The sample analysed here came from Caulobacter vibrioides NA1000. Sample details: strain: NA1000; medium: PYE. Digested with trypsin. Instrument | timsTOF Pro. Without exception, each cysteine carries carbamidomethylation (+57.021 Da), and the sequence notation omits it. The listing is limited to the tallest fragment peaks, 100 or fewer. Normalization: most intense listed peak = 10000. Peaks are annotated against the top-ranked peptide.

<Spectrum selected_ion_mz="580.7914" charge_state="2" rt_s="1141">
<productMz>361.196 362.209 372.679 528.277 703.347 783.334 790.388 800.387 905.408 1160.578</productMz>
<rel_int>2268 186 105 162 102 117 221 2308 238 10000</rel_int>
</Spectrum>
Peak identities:
m/z 361.196: y2
m/z 703.347: y5
m/z 790.388: y6
m/z 905.408: y7
m/z 800.387: b7
m/z 1160.578: p
Proposed sequence: VRDSQVDWR (0.99)
Theoretical neutral mass: 1159.5734 Da | Mass error: -4.5 ppm | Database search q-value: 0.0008 | Organism: Caulobacter vibrioides | Precursor neutral mass: 1159.568 Da | Order taken from the database: V1-R2, Q5-D7, W8-R9